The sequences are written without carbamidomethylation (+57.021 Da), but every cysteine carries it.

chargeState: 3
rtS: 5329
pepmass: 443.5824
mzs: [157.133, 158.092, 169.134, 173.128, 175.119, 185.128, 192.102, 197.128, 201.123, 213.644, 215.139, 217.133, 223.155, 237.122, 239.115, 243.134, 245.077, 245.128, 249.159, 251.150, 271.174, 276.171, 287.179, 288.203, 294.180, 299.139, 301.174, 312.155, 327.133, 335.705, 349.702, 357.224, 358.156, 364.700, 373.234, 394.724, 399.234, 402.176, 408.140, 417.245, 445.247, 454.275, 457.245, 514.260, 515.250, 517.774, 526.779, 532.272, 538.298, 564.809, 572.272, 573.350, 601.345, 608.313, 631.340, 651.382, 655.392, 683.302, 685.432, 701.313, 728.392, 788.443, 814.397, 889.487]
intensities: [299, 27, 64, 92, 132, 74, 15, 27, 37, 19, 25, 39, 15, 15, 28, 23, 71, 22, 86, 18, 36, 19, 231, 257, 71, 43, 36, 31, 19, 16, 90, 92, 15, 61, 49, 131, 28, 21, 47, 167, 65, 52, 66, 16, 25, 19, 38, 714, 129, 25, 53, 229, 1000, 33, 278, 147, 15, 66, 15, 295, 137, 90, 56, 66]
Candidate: SLRPFPVDEIR
Confidence: 99%
Formula: C60H97N17O17; Mass error: +0.4 ppm; Intensity explained: 62%; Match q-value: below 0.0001; Taxon: Aquifex aeolicus; Observed mass: 1327.725 Da
Matched peaks:
- b5, 601.345
- y4, 532.272
- y5, 631.340
- y2, 288.203
- a5, 573.350
- y3, 417.245
- y6, 728.392
- y1, 175.119
- b3, 357.224
- a2, 173.128
- b6^2, 349.702
- internal DE, 245.077
- internal PV-CO, 169.134
- y6^2, 364.700
- b4, 454.275
- internal PF-CO, 217.133
- b2, 201.123
- b5^2, 301.174
- y2-NH3, 271.174
- internal PVD, 312.155
- b7^2, 399.234
- y1-NH3, 158.092
- internal PV, 197.128
- y9^2, 564.809
- internal EI-CO, 215.139
- y4-NH3, 515.250
- internal EI, 243.134
- internal PF, 245.128
- y4-H2O, 514.260

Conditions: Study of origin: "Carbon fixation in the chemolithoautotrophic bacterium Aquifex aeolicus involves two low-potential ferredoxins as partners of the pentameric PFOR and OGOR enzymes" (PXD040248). The biological material was derived from Aquifex aeolicus. Sample conditions: strain: VF5; material: cells; medium: SME mineral medium with thiosulfate under H2/CO2; time: late exponential phase; extract: total protein extract (5% SDS), S-Trap digestion. For digestion, trypsin was used. Recorded with HCD fragmentation (instrument: Q Exactive).